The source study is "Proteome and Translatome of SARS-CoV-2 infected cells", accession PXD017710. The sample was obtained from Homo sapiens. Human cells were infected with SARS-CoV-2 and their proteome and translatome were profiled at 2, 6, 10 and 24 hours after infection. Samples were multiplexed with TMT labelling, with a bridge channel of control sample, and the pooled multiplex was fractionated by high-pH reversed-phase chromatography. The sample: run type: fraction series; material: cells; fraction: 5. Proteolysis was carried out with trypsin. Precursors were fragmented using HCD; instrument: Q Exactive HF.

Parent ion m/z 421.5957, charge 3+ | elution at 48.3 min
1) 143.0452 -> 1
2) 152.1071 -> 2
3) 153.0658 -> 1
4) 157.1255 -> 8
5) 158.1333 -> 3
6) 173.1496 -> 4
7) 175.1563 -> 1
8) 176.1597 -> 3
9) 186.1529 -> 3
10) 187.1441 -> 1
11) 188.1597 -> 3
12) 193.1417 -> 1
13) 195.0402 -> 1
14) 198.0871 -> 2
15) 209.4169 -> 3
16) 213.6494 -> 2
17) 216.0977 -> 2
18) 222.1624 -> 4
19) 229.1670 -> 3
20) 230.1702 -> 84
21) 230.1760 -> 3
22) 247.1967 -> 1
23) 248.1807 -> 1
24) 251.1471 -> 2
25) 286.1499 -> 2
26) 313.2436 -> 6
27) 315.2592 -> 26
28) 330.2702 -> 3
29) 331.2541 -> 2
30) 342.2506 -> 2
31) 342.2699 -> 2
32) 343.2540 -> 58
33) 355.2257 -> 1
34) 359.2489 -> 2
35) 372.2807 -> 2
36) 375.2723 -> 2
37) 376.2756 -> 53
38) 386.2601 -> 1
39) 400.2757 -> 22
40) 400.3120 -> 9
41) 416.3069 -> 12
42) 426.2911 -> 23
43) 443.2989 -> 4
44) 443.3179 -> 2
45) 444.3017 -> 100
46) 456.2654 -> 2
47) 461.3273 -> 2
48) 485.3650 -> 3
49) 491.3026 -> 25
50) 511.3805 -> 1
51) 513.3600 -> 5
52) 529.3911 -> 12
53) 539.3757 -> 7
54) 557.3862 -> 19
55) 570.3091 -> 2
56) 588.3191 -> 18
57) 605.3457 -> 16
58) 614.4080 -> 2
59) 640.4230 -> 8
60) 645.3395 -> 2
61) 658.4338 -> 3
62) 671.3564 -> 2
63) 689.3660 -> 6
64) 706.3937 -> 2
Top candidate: (+229.16)-ITITNDK(+229.16), probability 50%; alternatively (+229.16)-ITLTNDK(+229.16), probability 50%
The sequence fits with Ile and with Leu.
Precursor neutral mass: 1261.765 Da
Explained peaks for the leading candidate: 444.3017 [b2]; 230.1702 [intact tag]; 343.2540 [b1]; 376.2756 [y1]; 315.2592 [a1]; 491.3026 [y2]; 426.2911 [b2-H2O]; 557.3862 [b3]; 588.3191 [y3-NH3]; 605.3457 [y3]; 529.3911 [a3]; 416.3069 [a2]; 640.4230 [b4-H2O]; 539.3757 [b3-H2O]; 689.3660 [y4-NH3]; 658.4338 [b4]; 706.3937 [y4]; 216.0977 [internal-TN]; 198.0871 [internal-TN-H2O]; 359.2489 [y1-NH3]